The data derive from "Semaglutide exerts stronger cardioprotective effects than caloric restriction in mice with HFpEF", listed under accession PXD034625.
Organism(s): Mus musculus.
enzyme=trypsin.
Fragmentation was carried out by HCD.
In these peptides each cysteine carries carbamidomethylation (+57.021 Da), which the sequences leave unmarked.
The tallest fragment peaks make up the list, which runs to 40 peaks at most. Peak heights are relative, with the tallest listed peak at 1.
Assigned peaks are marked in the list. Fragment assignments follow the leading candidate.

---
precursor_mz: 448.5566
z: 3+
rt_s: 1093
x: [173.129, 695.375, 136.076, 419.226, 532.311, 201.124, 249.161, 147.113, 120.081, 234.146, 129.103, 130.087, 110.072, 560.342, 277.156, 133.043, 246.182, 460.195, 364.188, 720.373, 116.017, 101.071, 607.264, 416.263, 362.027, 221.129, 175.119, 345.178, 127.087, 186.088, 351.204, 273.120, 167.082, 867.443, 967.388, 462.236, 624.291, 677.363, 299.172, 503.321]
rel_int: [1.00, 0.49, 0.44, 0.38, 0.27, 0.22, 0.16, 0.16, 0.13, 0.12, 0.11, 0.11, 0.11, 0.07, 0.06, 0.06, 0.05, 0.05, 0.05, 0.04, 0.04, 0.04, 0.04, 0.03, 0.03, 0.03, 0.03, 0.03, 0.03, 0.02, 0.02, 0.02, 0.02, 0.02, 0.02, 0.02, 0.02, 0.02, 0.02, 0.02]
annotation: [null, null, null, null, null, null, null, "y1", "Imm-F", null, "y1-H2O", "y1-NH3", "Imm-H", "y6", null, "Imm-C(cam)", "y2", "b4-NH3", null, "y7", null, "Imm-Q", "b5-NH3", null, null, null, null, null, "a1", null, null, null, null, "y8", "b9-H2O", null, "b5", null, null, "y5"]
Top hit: [Delta:H(2)C(2)]-QGQHFCGGSLVK, 40%
Precursor neutral mass: 1342.648 Da